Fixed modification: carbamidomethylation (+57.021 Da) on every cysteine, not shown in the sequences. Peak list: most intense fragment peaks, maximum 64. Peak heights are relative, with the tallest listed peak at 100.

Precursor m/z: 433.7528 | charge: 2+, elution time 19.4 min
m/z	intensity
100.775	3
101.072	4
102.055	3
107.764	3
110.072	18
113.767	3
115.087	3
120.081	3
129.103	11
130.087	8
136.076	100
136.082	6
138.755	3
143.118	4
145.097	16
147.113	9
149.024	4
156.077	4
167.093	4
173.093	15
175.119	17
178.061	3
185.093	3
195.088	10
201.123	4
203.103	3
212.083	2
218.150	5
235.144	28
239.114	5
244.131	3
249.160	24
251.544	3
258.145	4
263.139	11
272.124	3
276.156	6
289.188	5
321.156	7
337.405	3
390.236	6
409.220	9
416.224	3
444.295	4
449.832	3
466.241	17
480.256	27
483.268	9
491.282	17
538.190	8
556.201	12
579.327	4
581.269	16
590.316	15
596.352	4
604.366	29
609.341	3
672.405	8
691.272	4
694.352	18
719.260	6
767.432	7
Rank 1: VYITTAAK
Reliability: near certain, 99%
Modified residues: none; Calculated monoisotopic mass: 865.4909 Da; Precursor error: +0.1 ppm; Intensity explained: 40%; Bond coverage: 7 of 7; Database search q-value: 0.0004; Organism: Mycobacterium tuberculosis; Order taken from the database: none
Interpreted peaks: y1 = 147.113, y2 = 218.150, y3 = 289.188, y4 = 390.236, y5 = 491.282, y6 = 604.366, y7 = 767.432, b2 = 263.139, y1-H2O = 129.103, y1-NH3 = 130.087, y2-NH3 = 201.123, a2 = 235.144, internal TAA = 244.131, immonium Y = 136.076
Further peaks fit a co-eluting peptide: HTDSDYVAAYR, charge 3, m/z 433.20; its peaks: y1 = 175.119, b2 = 239.114, y3 = 409.220, y4 = 480.256, b5 = 556.201, y5 = 579.327, b6 = 719.260

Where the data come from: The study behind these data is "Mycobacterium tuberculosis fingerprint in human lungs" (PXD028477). The study covers Homo sapiens and Mycobacterium tuberculosis H37Rv. EBC lyophilised; 35 µg protein in 5% SDS, TCEP/chloroacetamide, S-Trap trypsin digestion; nanoLC C18 50 cm, 60 min gradient, Q Exactive HF-X DDA top12 HCD; Mascot search against human and M. tuberculosis H37Rv. Sample conditions: material: exhaled breath condensate; extract: total protein, trypsin digest. Proteins were digested with trypsin. Instrument = Q Exactive HF-X.